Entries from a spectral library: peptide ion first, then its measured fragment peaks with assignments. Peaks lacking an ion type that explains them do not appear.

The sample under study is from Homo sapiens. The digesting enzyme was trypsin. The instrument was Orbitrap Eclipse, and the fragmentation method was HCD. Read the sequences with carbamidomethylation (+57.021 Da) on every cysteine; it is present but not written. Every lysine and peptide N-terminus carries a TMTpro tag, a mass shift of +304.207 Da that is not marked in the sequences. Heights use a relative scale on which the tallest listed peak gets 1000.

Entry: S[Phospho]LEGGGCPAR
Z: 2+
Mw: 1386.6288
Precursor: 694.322
peakList:
  158.092: 22  # y1-17
  175.118: 137  # y1
  229.129: 23  # y2-17
  305.214: 49  # tag ion
  326.181: 190  # y3-17
  343.208: 77  # y3
  486.211: 25  # y4-17
  487.319: 43  # b2-98
  503.238: 26  # y4
  616.361: 50  # b3-98
  617.281: 32  # y6
  645.332: 1000  # prec-98(2+)
  657.275: 25  # y7-17
  674.302: 253  # y7
  785.333: 29  # y8-18
  787.425: 49  # b6-98
  803.344: 72  # y8
  916.426: 103  # y9
  947.454: 63  # b7-98
Posterior probability: 99%

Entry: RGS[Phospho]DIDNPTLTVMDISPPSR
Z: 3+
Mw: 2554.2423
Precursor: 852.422
peakList:
  173.128: 100  # TV-28 internal
  175.118: 197  # y1
  181.096: 121  # PT-18 internal
  199.107: 89  # PT internal
  201.123: 105  # TV internal
  294.182: 285  # b3-98(2+)
  342.176: 171  # y3-17
  351.696: 654  # b4-98(2+)
  395.228: 102  # ISPP internal
  400.684: 401  # b4(2+)
  439.229: 674  # y4-17
  456.255: 678  # y4
  465.751: 560  # b6-98(2+)
  514.739: 430  # b6(2+)
  522.773: 466  # b7-98(2+)
  543.288: 437  # y5
  563.249: 90  # b7-17(2+)
  571.299: 159  # b8-98(2+)
  571.761: 541  # b7(2+)
  587.357: 104  # b3-98
  599.812: 109  # y11-17(2+)
  620.288: 90  # b8(2+)
  621.823: 254  # b9-98(2+)
  656.371: 1000  # y6
  661.806: 316  # b9-18(2+)
  662.307: 349  # b9-18(2+) 13C
  678.364: 104  # b10-98(2+)
  702.384: 144  # b4-98
  728.888: 95  # b11-98(2+)
  729.389: 146  # b11-98(2+) 13C
  768.871: 175  # b11-18(2+)
  769.372: 275  # b11-18(2+) 13C
  771.398: 382  # y7
  800.362: 86  # b4
  902.438: 661  # y8
  930.495: 207  # b6-98
  1001.505: 408  # y9
  1044.537: 257  # b7-98
  1102.552: 628  # y10
  1215.637: 332  # y11
  1216.639: 375  # y11 13C
  1316.685: 134  # y12
  1317.688: 137  # y12 13C
  1413.739: 192  # y13
  1527.780: 94  # y14
Posterior probability: 99%